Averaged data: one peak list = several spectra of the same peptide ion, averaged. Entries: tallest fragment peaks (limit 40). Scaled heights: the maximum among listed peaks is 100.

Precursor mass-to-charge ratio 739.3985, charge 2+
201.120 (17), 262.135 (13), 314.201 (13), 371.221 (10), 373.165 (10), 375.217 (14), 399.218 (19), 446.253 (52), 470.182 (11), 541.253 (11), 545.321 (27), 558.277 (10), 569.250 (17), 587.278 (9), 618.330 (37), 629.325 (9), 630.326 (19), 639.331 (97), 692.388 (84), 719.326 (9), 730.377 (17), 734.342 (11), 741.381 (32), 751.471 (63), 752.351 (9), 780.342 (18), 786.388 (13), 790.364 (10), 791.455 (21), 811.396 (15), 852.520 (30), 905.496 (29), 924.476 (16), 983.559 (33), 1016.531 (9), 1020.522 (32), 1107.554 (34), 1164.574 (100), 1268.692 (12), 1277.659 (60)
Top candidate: TVLGSDNVFVALDK, 99%
Mods: none
Chemical formula: C66H108N16O22
Theoretical neutral mass: 1476.7824 Da
Share of listed intensity explained: 65%
Bond coverage: 11 of 13
Peaks accounted for:
201.120: b2
262.135: y2
314.201: b3
371.221: b4
373.165: int(LGSD)
375.217: y3
399.218: int(VALD)
446.253: y4
545.321: y5
630.326: y12-H2O^2
639.331: y12^2
692.388: y6
730.377: prec-H2O^2
786.388: b8
791.455: y7
905.496: y8
1020.522: y9
1107.554: y10
1164.574: y11
1277.659: y12

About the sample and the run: Species sampled: Zea mays. The spectra were recorded with CID fragmentation.